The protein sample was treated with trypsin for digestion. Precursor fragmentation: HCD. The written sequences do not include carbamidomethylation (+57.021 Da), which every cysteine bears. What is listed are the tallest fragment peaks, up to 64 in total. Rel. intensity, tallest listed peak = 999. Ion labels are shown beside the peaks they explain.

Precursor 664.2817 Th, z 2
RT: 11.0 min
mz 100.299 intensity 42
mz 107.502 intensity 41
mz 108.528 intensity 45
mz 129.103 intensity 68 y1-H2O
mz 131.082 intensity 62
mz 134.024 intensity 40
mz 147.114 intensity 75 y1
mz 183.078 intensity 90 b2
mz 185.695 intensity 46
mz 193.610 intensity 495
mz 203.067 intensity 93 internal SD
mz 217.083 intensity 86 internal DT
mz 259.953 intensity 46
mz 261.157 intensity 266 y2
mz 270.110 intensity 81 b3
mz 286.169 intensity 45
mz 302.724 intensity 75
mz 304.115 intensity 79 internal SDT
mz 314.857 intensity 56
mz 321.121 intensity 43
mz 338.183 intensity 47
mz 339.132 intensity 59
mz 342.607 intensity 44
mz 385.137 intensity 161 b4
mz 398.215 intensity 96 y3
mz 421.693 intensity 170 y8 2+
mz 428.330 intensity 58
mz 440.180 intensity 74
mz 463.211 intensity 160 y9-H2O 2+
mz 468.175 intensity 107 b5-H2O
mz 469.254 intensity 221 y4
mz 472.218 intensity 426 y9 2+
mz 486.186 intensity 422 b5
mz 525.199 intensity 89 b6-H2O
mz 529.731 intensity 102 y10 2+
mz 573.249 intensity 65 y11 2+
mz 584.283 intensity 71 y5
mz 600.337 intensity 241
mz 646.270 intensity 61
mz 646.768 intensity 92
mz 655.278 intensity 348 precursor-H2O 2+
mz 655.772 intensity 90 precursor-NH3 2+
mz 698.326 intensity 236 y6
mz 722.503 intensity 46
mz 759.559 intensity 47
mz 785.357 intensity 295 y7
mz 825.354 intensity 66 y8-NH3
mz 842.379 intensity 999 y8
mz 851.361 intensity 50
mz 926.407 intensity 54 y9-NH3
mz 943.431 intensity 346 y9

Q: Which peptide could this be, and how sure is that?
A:
* (-17.03)-QASDTGSNDAHNK	99%

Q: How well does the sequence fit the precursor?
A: Calculation gives m/z 664.2791, hence an error of +3.9 ppm.